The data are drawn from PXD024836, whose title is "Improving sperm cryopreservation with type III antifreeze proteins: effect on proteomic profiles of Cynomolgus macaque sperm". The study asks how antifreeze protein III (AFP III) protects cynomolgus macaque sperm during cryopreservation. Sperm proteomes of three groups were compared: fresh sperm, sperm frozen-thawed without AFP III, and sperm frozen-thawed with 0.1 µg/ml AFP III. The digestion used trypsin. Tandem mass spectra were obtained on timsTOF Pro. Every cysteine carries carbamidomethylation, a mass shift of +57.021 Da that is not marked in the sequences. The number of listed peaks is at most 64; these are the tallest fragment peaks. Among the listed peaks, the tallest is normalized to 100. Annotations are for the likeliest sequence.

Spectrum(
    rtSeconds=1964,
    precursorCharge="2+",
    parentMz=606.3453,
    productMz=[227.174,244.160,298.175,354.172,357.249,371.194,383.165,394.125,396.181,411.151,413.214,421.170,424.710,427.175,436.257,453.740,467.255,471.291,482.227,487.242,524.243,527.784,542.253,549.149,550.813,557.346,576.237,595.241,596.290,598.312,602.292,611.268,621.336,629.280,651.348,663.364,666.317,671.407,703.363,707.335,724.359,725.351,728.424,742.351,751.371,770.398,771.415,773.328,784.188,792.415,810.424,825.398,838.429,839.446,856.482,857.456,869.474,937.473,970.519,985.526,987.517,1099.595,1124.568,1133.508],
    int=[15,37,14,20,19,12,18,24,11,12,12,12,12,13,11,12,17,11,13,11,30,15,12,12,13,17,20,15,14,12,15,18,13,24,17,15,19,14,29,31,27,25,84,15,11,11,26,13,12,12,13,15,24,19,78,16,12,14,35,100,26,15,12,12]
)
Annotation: y3 (357.249), y6 (671.407), y7 (728.424), y8 (856.482), y9 (985.526), b2 (227.174), y8-NH3 (839.446), b4-NH3 (467.255), b8-NH3 (838.429), int SIP (298.175), int QGNI (413.214)
Likeliest peptide: LLEQGNISIPK, 99%
Modified residues: none
Molecular formula: C54H94N14O17
Calculated mass: 1210.6921 Da
Matched intensity: 31%
Precursor neutral mass: 1210.676 Da
Order taken from the database: N6-S8, I9-K11